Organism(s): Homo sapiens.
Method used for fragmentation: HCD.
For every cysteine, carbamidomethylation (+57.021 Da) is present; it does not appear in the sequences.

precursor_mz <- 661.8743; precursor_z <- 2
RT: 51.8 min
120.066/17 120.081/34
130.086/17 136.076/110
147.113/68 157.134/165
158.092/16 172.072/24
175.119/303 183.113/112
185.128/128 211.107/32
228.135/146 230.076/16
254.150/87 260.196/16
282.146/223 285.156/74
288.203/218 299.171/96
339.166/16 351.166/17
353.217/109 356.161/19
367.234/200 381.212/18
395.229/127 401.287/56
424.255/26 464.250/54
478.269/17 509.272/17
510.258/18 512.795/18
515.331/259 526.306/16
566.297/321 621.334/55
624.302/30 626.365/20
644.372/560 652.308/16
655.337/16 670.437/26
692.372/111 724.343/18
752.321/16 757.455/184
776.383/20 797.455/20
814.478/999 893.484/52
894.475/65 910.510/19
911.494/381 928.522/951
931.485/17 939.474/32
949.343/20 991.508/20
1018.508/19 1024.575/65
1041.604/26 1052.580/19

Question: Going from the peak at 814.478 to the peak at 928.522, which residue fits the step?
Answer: The difference is 114.044, which corresponds to asparagine (N), residue mass 114.043.

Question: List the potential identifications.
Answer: (-17.03)-QVALNGLENILR [99%]

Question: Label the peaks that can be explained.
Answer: 157.134: internal AL-28, 158.092: y1-17, 172.072: internal NG, 175.119: y1, 183.113: a2, 185.128: internal AL, 211.107: b2, 228.135: internal LN, 254.150: a3, 282.146: b3, 285.156: internal LNG, 288.203: y2, 299.171: internal ALN, 367.234: a4, 395.229: b4, 401.287: y3, 509.272: b5, 512.795: y9-17^2+, 515.331: y4, 566.297: b6, 626.365: y5-18, 644.372: y5, 757.455: y6, 797.455: y7-17, 814.478: y7, 910.510: y8-18, 911.494: y8-17, 928.522: y8, 1024.575: y9-17, 1041.604: y9

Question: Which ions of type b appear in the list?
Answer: b2, b3, b4, b5 and b6.

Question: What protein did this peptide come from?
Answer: Importin subunit alpha-5 (KPNA1, P52294), residues 441 to 452 (not unique: other genes encoding it, 2).